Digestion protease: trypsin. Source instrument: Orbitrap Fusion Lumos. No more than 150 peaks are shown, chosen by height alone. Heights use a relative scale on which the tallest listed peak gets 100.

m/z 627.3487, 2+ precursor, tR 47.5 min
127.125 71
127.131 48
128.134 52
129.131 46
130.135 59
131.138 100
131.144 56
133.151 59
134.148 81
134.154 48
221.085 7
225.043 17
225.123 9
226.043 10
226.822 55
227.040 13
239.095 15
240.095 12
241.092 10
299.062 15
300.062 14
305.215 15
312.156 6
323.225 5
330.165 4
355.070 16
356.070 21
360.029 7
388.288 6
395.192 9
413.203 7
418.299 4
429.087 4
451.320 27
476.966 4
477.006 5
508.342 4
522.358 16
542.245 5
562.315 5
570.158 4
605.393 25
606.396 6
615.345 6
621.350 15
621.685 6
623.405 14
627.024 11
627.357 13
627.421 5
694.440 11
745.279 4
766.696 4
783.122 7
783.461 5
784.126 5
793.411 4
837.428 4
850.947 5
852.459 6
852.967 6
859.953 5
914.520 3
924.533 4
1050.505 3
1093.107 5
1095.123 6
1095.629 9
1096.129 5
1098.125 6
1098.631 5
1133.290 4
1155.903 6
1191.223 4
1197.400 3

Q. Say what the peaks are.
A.
451.320,y1 +K(+304.21)
522.358,y2 +A
623.405,y3 +T
694.440,y4 +A
924.533,y6 +TE
330.165,b3 +(+42.01)-SLS
605.393,y3-H2O
225.123,b2-H2O
312.156,b3-H2O
413.203,b4-H2O
542.245,b5-H2O
305.215,whole tag
127.125,reporter
127.131,reporter
128.134,reporter
129.131,reporter
130.135,reporter
131.138,reporter
131.144,reporter
133.151,reporter
134.148,reporter
134.154,reporter
606.396,y3-H2O+i

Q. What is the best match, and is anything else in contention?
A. (+42.01)-SLSTEATAK(+304.21) 99%

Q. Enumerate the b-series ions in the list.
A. b3.